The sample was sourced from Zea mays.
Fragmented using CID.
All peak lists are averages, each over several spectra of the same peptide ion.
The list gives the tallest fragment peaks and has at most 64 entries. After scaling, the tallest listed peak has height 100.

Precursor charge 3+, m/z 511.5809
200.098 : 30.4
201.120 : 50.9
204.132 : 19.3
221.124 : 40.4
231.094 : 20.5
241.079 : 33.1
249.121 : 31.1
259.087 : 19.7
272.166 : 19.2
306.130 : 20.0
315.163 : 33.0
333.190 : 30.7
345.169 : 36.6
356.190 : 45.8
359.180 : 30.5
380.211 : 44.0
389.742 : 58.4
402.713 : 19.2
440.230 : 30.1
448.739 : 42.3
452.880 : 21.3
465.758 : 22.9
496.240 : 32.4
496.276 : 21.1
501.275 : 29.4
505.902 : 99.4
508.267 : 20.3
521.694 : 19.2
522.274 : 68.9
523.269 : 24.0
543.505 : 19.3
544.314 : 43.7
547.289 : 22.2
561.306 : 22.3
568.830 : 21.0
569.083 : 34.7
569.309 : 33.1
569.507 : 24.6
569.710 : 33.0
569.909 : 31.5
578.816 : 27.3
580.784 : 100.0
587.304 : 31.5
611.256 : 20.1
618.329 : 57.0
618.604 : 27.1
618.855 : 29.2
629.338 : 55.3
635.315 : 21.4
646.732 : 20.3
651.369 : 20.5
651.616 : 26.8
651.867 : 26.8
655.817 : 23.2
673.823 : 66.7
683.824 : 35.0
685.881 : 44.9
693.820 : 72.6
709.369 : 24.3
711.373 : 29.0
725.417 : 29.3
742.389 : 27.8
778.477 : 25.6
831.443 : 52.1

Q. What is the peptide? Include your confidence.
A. WWDDVSSRPAWK
Est. probability: 99%

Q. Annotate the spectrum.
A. y2 333.190; a2 345.169; y8^2+ 465.758; y4 501.275; p-17^3+ 505.902; y9^2+ 523.269; y10^2+ 580.784; y11^2+ 673.823; y7 831.443

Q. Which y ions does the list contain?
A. y2, y4, y7, y8, y9, y10 and y11.

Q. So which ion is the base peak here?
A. m/z 580.784, ion y10^2+, the last 10 residues (DDVSSRPAWK), charge 2+.

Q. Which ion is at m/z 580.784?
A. Assignment for m/z 580.784: y10^2+, i.e. the last 10 residues (DDVSSRPAWK), charge 2+.